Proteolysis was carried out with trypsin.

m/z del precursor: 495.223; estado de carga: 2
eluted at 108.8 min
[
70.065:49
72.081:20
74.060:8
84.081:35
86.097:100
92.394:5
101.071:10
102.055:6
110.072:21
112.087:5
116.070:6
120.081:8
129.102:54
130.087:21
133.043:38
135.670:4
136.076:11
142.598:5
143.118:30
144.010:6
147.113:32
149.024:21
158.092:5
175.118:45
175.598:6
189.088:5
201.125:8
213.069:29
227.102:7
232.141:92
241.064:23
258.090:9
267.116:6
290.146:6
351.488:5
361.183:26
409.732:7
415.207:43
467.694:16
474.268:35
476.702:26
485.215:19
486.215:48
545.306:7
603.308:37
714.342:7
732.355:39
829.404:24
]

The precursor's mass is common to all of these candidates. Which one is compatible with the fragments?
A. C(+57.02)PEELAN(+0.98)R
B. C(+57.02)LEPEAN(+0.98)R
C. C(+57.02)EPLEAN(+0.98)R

Option A, C(+57.02)PEELAN(+0.98)R. Match counts for b and y ions: 9 for A, 5 for B and 6 for C.

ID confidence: 0.99
Assigned peaks:
- 70.065: immonium P
- 86.097: immonium L/I
- 102.055: immonium E
- 112.087: immonium R-NH3
- 133.043: a1
- 158.092: y1-NH3
- 175.118: y1
- 227.102: int(PE)
- 258.090: b2
- 290.146: y2
- 361.183: y3
- 415.207: y7++
- 474.268: y4
- 486.215: precursor-H2O++
- 603.308: y5
- 714.342: y6-H2O
- 732.355: y6
- 829.404: y7